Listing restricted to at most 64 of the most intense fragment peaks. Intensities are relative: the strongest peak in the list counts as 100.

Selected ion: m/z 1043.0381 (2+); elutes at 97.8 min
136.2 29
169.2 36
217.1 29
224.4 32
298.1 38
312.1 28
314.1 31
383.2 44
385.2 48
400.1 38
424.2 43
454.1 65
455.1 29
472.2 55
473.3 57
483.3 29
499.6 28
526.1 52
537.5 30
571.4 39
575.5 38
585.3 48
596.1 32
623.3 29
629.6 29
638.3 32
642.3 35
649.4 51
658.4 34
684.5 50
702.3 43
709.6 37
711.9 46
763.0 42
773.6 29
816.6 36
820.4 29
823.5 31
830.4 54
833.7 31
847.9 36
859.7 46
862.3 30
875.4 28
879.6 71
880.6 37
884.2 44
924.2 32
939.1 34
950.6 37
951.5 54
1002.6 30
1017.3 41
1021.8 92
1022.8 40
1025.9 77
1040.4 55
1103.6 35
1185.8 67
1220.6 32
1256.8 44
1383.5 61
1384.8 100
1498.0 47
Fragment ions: y4 537.5, y5 +T 638.3, y6 +A 709.6, y8 +GL 879.6, y9 +A 950.6, y10 +A 1021.8, y14 1383.5, b7 702.3, b9 +GA 830.4, y8-17 862.3, b2-18 169.2, b3-18 298.1, b7-18 684.5, Imm-Y 136.2, y8 13C 880.6, y10 13C 1022.8
Best candidate: VSETTALGAAYAAGLATGFWK
Certainty: 90%
Modifications: none
Calculated monoisotopic mass: 2084.0579 Da
Error: +1.8 ppm
Explained intensity: 26%
Backbone bonds with an ion: 8 of 20
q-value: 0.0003
From protein: Glycerol kinase (glpK, A9W8T7)
Organism: Methylorubrum extorquens
Measured neutral mass: 2084.062 Da
Order not fixed by the main ion series: V1-L7, G8-A9, A10-Y11, G14-L15, G18-K21

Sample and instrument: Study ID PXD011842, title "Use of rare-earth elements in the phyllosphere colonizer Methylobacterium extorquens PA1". Sample organism: Methylorubrum extorquens PA1. The proteins were cleaved with trypsin. Spectra were acquired by HCD fragmentation; the instrument was Orbitrap Fusion. Fragment masses are of low resolution, good to about 0.5 m/z.